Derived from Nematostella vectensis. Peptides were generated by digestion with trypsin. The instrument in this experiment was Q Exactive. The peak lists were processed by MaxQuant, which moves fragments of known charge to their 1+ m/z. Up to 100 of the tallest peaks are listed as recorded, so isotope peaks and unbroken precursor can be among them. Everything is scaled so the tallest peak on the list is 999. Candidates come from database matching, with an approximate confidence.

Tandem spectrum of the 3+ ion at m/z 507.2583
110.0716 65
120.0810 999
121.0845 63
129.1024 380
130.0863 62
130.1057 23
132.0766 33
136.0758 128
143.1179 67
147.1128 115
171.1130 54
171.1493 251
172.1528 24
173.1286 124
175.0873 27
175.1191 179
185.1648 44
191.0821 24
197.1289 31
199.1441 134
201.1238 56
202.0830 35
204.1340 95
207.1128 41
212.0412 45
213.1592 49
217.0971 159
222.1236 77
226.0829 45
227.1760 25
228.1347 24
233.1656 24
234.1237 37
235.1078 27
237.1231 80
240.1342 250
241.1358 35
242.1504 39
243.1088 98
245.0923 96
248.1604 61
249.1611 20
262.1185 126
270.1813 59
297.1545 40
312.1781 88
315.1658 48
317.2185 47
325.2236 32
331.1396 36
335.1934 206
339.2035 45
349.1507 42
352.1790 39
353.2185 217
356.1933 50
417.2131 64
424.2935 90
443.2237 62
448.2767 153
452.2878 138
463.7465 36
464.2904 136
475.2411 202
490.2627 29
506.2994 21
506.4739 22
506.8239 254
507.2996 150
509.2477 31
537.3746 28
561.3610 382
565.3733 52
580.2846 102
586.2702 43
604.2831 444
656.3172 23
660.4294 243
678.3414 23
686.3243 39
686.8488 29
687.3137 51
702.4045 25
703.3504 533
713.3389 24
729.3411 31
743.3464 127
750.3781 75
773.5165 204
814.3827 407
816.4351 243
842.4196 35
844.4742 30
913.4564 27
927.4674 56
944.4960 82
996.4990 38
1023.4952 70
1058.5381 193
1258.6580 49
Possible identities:
  FNSLNQLVEYHR	99%
Mods: none
Formula: C68H102N20O20
Theoretical neutral mass: 1518.7579 Da
Error: -3.2 ppm
Bonds covered: 11 of 11
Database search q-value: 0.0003
Protein: SH3 domain-containing protein (NEMVEDRAFT_v1g195585, A7T2F6)
Location: 26-37
Organism: Nematostella vectensis
Measured neutral mass: 1518.753 Da
Stretches of unproven order: none
Peaks accounted for: y1 = 175.12; y2 = 312.18; y3 = 475.24; y4 = 604.28; y5 = 703.35; y5++ = 352.18; y6 = 816.44; y7 = 944.50; y8 = 1058.54; y10 = 1258.66; y11++ = 686.85; b2 = 262.12; b3 = 349.15; y4-H2O = 586.27; y7-NH3 = 927.47; y7-H2O++ = 463.75; y11-NH3++ = 678.34; b2-NH3 = 245.09; b3-H2O = 331.14; b6-H2O = 686.32; b6-NH3 = 687.31; a2 = 234.12; internal NSL-H2O = 297.15; internal NSL = 315.17; internal LNQ = 356.19; internal SLNQ = 443.22; immonium H = 110.07; immonium F = 120.08; immonium Y = 136.08; immonium F M+1 = 121.08